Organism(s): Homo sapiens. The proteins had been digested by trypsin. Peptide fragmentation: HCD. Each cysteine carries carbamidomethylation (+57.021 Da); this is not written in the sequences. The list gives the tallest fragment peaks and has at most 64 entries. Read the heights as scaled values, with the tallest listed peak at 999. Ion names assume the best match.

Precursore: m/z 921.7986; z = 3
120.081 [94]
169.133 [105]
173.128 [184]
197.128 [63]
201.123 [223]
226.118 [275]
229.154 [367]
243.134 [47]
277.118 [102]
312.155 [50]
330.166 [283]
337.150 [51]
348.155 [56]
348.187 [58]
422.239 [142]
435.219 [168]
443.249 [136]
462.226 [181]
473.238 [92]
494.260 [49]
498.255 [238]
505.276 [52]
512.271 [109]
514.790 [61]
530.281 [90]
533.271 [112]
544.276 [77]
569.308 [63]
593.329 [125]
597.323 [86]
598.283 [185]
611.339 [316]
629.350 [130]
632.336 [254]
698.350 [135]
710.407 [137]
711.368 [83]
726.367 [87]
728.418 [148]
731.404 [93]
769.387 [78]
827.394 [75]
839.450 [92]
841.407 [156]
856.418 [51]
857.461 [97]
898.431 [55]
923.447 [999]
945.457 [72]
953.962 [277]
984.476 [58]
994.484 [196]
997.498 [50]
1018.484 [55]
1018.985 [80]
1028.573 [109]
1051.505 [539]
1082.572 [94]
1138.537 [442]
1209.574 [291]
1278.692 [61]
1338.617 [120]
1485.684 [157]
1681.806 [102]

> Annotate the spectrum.
120.08 [imm F], 169.13 [int(PV-28)], 173.13 [a2], 197.13 [int(PV)], 201.12 [b2], 226.12 [int(PQ)], 243.13 [int(LE)], 277.12 [int(FE)], 312.16 [b3-18], 330.17 [b3], 348.16 [int(FEA)], 348.19 [y3], 422.24 [int(PQPV)], 435.22 [y4], 443.25 [b4], 462.23 [y8^2+], 473.24 [int(PVFE)], 512.27 [b5-18], 530.28 [b5], 544.28 [int(PVFEA)], 569.31 [int(PQPVF)], 598.28 [y5], 611.34 [b6-18], 629.35 [b6], 698.35 [int(PQPVFE)], 710.41 [b7-18], 711.37 [y6], 728.42 [b7], 839.45 [b8-18], 841.41 [y16^2+], 857.46 [b8], 923.45 [y8], 945.46 [y18-17^2+], 953.96 [y18^2+], 994.48 [y9], 1018.48 [y19^2+], 1018.99 [y19^2+ isotope], 1051.51 [y10], 1082.57 [b10], 1138.54 [y11], 1209.57 [y12], 1278.69 [b12], 1338.62 [y13], 1485.68 [y14], 1681.81 [y16]

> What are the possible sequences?
SLELSVVEPQPVFEASGAPDIYSSNK (very strong, 99%)

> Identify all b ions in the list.
b2, b3, b4, b5, b6, b7, b8, b10 and b12.

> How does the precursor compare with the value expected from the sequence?
The deviation from the calculated m/z of 921.7956 is +3.2 ppm.

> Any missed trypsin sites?
Missed cleavages: none.